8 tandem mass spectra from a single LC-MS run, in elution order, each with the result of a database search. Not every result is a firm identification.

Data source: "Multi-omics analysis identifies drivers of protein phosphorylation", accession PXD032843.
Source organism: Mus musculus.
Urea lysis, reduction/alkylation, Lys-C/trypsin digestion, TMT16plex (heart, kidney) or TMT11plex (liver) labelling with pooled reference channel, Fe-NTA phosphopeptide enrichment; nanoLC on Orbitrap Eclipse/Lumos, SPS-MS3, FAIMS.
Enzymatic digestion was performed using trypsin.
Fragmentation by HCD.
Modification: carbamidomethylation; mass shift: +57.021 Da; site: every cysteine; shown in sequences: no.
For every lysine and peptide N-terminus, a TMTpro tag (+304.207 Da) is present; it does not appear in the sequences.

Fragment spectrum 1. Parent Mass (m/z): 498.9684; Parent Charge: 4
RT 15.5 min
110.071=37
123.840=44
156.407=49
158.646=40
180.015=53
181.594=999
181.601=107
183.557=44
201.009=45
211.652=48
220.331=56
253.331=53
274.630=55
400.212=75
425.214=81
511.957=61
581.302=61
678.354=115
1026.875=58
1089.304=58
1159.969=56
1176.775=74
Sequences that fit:
1) YHGHSM[Oxidation]S[Phospho]DPGVSYR [45%]
2) YHGHS[Phospho]M[Oxidation]SDPGVSYR [30%]
3) Y[Phospho]HGHSM[Oxidation]SDPGVSYR [10%]
Too few site-determining ions to place the modification firmly.
Neutral mass: 1991.844 Da
Fragment ions under the best match:
110.071=37 = Imm-H
123.840=44 = none
156.407=49 = none
158.646=40 = none
180.015=53 = none
181.594=999 = none
181.601=107 = none
183.557=44 = none
201.009=45 = none
211.652=48 = none
220.331=56 = none
253.331=53 = none
274.630=55 = none
400.212=75 = b4++
425.214=81 = y3
511.957=61 = none
581.302=61 = y5
678.354=115 = y6
1026.875=58 = none
1089.304=58 = none
1159.969=56 = none
1176.775=74 = none

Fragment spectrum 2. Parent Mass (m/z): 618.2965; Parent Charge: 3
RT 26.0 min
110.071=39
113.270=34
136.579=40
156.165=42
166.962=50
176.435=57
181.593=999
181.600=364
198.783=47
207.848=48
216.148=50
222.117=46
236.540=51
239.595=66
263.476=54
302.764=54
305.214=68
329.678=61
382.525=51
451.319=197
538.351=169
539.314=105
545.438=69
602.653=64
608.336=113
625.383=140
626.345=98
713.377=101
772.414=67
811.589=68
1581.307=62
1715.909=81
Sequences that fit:
1) SFSSS[Phospho]SSSSSSK [25%]
2) SFSSSS[Phospho]SSSSSK [20%]
3) SFSSSSS[Phospho]SSSSK [20%]
4) SFSSSSSSS[Phospho]SSK [15%]
Too few site-determining ions to place the modification firmly.
Neutral mass: 1851.868 Da
Fragment ions under the best match:
110.071=39 = none
113.270=34 = none
136.579=40 = none
156.165=42 = none
166.962=50 = none
176.435=57 = none
181.593=999 = none
181.600=364 = none
198.783=47 = none
207.848=48 = none
216.148=50 = none
222.117=46 = none
236.540=51 = none
239.595=66 = none
263.476=54 = none
302.764=54 = none
305.214=68 = intact tag
329.678=61 = none
382.525=51 = none
451.319=197 = y1
538.351=169 = y2
539.314=105 = b2
545.438=69 = none
602.653=64 = none
608.336=113 = b3-H2O
625.383=140 = y3
626.345=98 = b3
713.377=101 = b4
772.414=67 = none
811.589=68 = none
1581.307=62 = none
1715.909=81 = none

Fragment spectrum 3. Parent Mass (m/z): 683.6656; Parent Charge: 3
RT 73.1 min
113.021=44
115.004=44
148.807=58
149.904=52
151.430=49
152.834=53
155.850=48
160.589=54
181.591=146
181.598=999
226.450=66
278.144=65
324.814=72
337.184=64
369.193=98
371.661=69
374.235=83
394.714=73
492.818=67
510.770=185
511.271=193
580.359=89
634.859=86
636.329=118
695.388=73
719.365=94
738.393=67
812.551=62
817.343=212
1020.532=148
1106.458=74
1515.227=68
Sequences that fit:
1) S[Phospho]FDTPPPPMDEK [90%]
Mods: phosphorylation on S1
Mass error: -3.6 ppm
Intensity explained: 28%
Neutral mass: 2047.975 Da
Residues the ladder does not order: S1-P6, P7-M9, E11-K12
Fragment ions:
113.021=44 = none
115.004=44 = none
148.807=58 = none
149.904=52 = none
151.430=49 = none
152.834=53 = none
155.850=48 = none
160.589=54 = none
181.591=146 = none
181.598=999 = none
226.450=66 = none
278.144=65 = none
324.814=72 = none
337.184=64 = none
369.193=98 = none
371.661=69 = none
374.235=83 = none
394.714=73 = none
492.818=67 = none
510.770=185 = y6++
511.271=193 = y6++ M+1
580.359=89 = y2
634.859=86 = none
636.329=118 = b3-H3PO4
695.388=73 = y3
719.365=94 = none
738.393=67 = none
812.551=62 = none
817.343=212 = b4-H2O
1020.532=148 = y6
1106.458=74 = none
1515.227=68 = none

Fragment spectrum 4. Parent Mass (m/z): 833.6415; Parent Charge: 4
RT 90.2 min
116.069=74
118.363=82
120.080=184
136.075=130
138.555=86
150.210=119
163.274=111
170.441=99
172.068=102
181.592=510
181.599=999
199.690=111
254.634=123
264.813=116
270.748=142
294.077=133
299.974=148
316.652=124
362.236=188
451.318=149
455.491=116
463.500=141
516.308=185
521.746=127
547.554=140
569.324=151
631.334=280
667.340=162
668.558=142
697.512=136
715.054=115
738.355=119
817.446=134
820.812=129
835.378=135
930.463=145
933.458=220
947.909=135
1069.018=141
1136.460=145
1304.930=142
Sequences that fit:
1) GPGDTSNFDDYEEEEIRVS[Phospho]INEK [55%]
2) GPGDTSNFDDY[Phospho]EEEEIRVSINEK [25%]
3) GPGDTS[Phospho]NFDDYEEEEIRVSINEK [5%]
Too few site-determining ions to place the modification firmly.
Neutral mass: 3330.537 Da
Fragment ions under the best match:
116.069=74 = none
118.363=82 = none
120.080=184 = Imm-F
136.075=130 = Imm-Y
138.555=86 = none
150.210=119 = none
163.274=111 = none
170.441=99 = none
172.068=102 = none
181.592=510 = none
181.599=999 = none
199.690=111 = none
254.634=123 = none
264.813=116 = none
270.748=142 = none
294.077=133 = none
299.974=148 = none
316.652=124 = none
362.236=188 = b1
451.318=149 = y1
455.491=116 = none
463.500=141 = none
516.308=185 = b3
521.746=127 = none
547.554=140 = none
569.324=151 = none
631.334=280 = b4
667.340=162 = none
668.558=142 = none
697.512=136 = none
715.054=115 = none
738.355=119 = none
817.446=134 = none
820.812=129 = none
835.378=135 = none
930.463=145 = none
933.458=220 = b7
947.909=135 = none
1069.018=141 = none
1136.460=145 = none
1304.930=142 = none

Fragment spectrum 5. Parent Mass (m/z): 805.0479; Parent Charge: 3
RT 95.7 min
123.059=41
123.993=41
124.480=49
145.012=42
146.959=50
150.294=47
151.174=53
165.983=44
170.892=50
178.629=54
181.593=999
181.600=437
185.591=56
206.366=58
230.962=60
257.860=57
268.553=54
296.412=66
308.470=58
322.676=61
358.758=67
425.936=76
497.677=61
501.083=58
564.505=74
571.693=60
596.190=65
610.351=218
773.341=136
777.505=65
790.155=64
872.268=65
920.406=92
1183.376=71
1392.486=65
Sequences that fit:
1) TFGPPPSLS[Phospho]PGAFSYSSSSR [45%]
2) TFGPPPS[Phospho]LSPGAFSYSSSSR [15%]
Too few site-determining ions to place the modification firmly.
Neutral mass: 2412.122 Da
Fragment ions under the best match:
123.059=41 = none
123.993=41 = none
124.480=49 = none
145.012=42 = none
146.959=50 = none
150.294=47 = none
151.174=53 = none
165.983=44 = none
170.892=50 = none
178.629=54 = none
181.593=999 = none
181.600=437 = none
185.591=56 = none
206.366=58 = none
230.962=60 = none
257.860=57 = none
268.553=54 = none
296.412=66 = none
308.470=58 = none
322.676=61 = none
358.758=67 = none
425.936=76 = none
497.677=61 = none
501.083=58 = none
564.505=74 = none
571.693=60 = none
596.190=65 = none
610.351=218 = b3
773.341=136 = y7
777.505=65 = none
790.155=64 = none
872.268=65 = none
920.406=92 = y8
1183.376=71 = none
1392.486=65 = none

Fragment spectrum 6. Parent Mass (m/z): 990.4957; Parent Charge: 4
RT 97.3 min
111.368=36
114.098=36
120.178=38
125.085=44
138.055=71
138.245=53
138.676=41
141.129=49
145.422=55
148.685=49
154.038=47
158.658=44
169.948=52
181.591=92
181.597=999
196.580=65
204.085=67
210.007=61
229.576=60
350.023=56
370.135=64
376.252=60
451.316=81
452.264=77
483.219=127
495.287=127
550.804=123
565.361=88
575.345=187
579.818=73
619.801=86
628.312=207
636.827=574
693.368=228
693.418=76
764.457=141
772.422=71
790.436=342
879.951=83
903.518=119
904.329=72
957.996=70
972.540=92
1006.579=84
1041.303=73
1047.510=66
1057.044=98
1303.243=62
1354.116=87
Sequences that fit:
1) AAQSQLS[Phospho]QGDLVVAIDGVNTDTM[Oxidation]THLEAQNK [90%]
Mods: phosphorylation on S7 and oxidation on M23
Mass error: -2.6 ppm
Intensity explained: 25%
Neutral mass: 3957.954 Da
Residues the ladder does not order: A2-Q3, S4-Q5, S7-I15, D16-H25, L26-E27
Fragment ions:
111.368=36 = none
114.098=36 = none
120.178=38 = none
125.085=44 = none
138.055=71 = none
138.245=53 = none
138.676=41 = none
141.129=49 = none
145.422=55 = none
148.685=49 = none
154.038=47 = none
158.658=44 = none
169.948=52 = none
181.591=92 = none
181.597=999 = none
196.580=65 = none
204.085=67 = none
210.007=61 = none
229.576=60 = none
350.023=56 = none
370.135=64 = none
376.252=60 = b1
451.316=81 = y1
452.264=77 = none
483.219=127 = none
495.287=127 = none
550.804=123 = none
565.361=88 = y2
575.345=187 = b3
579.818=73 = none
619.801=86 = none
628.312=207 = none
636.827=574 = none
693.368=228 = none
693.418=76 = y3
764.457=141 = y4
772.422=71 = b5-H2O
790.436=342 = b5
879.951=83 = none
903.518=119 = b6
904.329=72 = none
957.996=70 = none
972.540=92 = b7-H3PO4
1006.579=84 = y6
1041.303=73 = none
1047.510=66 = y16++
1057.044=98 = none
1303.243=62 = none
1354.116=87 = none

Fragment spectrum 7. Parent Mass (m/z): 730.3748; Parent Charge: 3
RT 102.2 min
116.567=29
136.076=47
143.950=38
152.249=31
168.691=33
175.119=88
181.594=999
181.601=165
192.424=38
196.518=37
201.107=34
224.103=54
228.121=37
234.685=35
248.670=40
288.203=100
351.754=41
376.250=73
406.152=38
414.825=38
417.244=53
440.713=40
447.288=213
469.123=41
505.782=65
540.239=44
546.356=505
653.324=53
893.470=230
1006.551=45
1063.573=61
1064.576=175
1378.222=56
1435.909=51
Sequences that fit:
1) AAVPS[Phospho]GASTGIYEALELR [45%]
2) AAVPSGAS[Phospho]TGIYEALELR [40%]
3) AAVPSGAST[Phospho]GIYEALELR [15%]
Too few site-determining ions to place the modification firmly.
Neutral mass: 2188.103 Da
Fragment ions under the best match:
116.567=29 = none
136.076=47 = Imm-Y
143.950=38 = none
152.249=31 = none
168.691=33 = none
175.119=88 = y1
181.594=999 = none
181.601=165 = none
192.424=38 = none
196.518=37 = none
201.107=34 = none
224.103=54 = none
228.121=37 = none
234.685=35 = none
248.670=40 = none
288.203=100 = y2
351.754=41 = none
376.250=73 = b1
406.152=38 = none
414.825=38 = none
417.244=53 = y3
440.713=40 = none
447.288=213 = b2
469.123=41 = none
505.782=65 = none
540.239=44 = none
546.356=505 = b3
653.324=53 = none
893.470=230 = y7
1006.551=45 = y8
1063.573=61 = y9
1064.576=175 = none
1378.222=56 = none
1435.909=51 = none

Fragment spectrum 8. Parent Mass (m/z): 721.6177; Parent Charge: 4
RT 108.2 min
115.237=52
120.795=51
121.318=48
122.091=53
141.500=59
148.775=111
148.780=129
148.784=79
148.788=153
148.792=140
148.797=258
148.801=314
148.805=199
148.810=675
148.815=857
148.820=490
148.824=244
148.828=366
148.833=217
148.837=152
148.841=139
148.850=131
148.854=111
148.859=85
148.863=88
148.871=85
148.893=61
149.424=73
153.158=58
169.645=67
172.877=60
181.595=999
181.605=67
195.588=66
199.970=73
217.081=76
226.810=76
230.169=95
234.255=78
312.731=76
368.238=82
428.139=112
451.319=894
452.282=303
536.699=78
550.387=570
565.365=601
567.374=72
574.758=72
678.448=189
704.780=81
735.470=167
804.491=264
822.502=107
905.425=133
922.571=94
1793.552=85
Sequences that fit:
1) FIIGSVS[Phospho]EDNSEDEISNLVK [35%]
2) FIIGSVSEDNSEDEIS[Phospho]NLVK [35%]
3) FIIGSVSEDNS[Phospho]EDEISNLVK [15%]
Too few site-determining ions to place the modification firmly.
Neutral mass: 2882.442 Da
Fragment ions under the best match:
115.237=52 = none
120.795=51 = none
121.318=48 = none
122.091=53 = none
141.500=59 = none
148.775=111 = none
148.780=129 = none
148.784=79 = none
148.788=153 = none
148.792=140 = none
148.797=258 = none
148.801=314 = none
148.805=199 = none
148.810=675 = none
148.815=857 = none
148.820=490 = none
148.824=244 = none
148.828=366 = none
148.833=217 = none
148.837=152 = none
148.841=139 = none
148.850=131 = none
148.854=111 = none
148.859=85 = none
148.863=88 = none
148.871=85 = none
148.893=61 = none
149.424=73 = none
153.158=58 = none
169.645=67 = none
172.877=60 = none
181.595=999 = none
181.605=67 = none
195.588=66 = none
199.970=73 = none
217.081=76 = none
226.810=76 = none
230.169=95 = none
234.255=78 = none
312.731=76 = none
368.238=82 = none
428.139=112 = none
451.319=894 = y1
452.282=303 = b1
536.699=78 = none
550.387=570 = y2
565.365=601 = b2
567.374=72 = none
574.758=72 = none
678.448=189 = b3
704.780=81 = none
735.470=167 = b4
804.491=264 = b5-H2O
822.502=107 = b5
905.425=133 = none
922.571=94 = none
1793.552=85 = none